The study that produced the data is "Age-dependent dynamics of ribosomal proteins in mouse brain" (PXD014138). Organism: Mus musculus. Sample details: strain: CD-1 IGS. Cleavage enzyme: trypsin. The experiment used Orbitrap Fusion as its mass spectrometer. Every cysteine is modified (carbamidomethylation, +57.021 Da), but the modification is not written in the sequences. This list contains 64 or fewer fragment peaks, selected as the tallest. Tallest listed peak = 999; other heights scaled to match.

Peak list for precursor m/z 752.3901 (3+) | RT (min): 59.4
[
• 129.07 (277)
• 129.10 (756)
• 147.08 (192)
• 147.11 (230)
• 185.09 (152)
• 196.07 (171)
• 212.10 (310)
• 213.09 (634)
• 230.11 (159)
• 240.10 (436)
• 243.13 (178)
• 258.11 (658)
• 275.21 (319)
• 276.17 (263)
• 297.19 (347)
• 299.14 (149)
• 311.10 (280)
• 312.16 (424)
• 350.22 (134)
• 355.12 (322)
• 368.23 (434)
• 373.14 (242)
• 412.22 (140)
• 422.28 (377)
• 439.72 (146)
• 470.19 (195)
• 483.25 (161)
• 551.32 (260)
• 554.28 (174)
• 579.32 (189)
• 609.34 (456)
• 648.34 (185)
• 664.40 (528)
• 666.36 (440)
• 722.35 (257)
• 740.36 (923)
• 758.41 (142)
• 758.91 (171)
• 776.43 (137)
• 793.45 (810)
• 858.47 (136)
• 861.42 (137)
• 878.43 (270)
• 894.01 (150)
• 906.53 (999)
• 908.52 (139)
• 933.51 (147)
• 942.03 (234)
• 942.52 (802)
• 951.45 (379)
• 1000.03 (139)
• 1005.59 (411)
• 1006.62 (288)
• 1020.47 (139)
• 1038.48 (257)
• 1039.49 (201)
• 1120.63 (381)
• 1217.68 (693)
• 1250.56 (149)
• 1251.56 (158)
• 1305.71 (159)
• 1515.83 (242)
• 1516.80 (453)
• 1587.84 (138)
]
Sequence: [+27.9949]-TQDPAKAPNSPDVLEIEFKK
Certainty: likely, 65%
Not ruled out: T[+27.9949]QDPAKAPNSPDVLEIEFKK, unlikely, 10%; another sequence or form, unlikely, 25%
Same sequence; the site is what is uncertain.
Measured neutral mass: 2254.148 Da
Annotated peaks under the best match: 129.10 -> y1-H2O, 147.11 -> y1, 185.09 -> int(SP), 212.10 -> int(PN), 213.09 -> int(DP), 230.11 -> a2, 240.10 -> b2-H2O, 243.13 -> int(LE), 258.11 -> b2, 275.21 -> y2, 276.17 -> int(FK), 297.19 -> int(PAK), 299.14 -> int(PNS), 312.16 -> int(PDV), 355.12 -> b3-H2O, 368.23 -> int(PAKA), 373.14 -> b3, 412.22 -> int(DPAK), 422.28 -> y3, 470.19 -> b4, 551.32 -> y4, 554.28 -> int(PDVLE), 579.32 -> int(PAKAPN), 609.34 -> y10++, 664.40 -> y5, 722.35 -> b7-H2O, 740.36 -> b7, 758.41 -> y13++, 758.91 -> y13++ M+1, 793.45 -> y6, 906.53 -> y7, 933.51 -> y17-NH3++, 942.03 -> y17++, 951.45 -> b9, 1005.59 -> y8, 1020.47 -> b10-H2O, 1120.63 -> y9, 1217.68 -> y10, 1250.56 -> b12, 1251.56 -> b12 M+1